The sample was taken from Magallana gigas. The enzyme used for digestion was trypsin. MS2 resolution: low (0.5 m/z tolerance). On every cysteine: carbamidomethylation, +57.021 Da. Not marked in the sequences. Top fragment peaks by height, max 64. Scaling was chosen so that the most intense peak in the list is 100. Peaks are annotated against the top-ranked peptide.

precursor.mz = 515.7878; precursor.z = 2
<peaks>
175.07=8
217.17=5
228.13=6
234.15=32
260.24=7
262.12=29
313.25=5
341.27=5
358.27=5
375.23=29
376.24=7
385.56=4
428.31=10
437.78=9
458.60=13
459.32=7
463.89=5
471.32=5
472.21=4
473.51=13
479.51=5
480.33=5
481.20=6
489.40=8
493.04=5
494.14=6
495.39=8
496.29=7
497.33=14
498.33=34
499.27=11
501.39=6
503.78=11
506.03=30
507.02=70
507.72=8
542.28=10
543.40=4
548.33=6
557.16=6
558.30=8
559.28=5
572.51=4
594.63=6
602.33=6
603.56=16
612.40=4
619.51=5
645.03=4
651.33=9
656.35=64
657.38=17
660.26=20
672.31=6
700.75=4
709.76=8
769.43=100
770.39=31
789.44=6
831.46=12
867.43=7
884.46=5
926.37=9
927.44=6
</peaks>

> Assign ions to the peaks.
y2+ +LK: 260.24
y4+ +PA: 428.31
y5+ +N: 542.28
y6+ +N: 656.35
y7+ +L: 769.43
b2+ +NF: 262.12
b3+ +L: 375.23
b8+: 884.46
y3-H2O+: 313.25
b3-NH3+: 358.27
b4-H2O+: 471.32
b8-NH3+: 867.43
a2+: 234.15
a6+: 672.31
precursor-H2O++: 507.02
b3+ isotope: 376.24
y5+ isotope: 543.40
y6+ isotope: 657.38
y7+ isotope: 770.39

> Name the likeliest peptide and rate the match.
NFLNNPALK
Certainty: 99%
Other contenders: none

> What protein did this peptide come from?
MAGUK p55 subfamily member 2 (CGI_10022462, K1R4J0), residues 302 to 310 (not unique: other genes encoding it, 1).

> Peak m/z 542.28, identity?
m/z 542.28 corresponds to y5+, i.e. the last 5 residues (NPALK), charge 1+.

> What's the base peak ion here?
m/z 769.43, ion y7+, the last 7 residues (LNNPALK), charge 1+.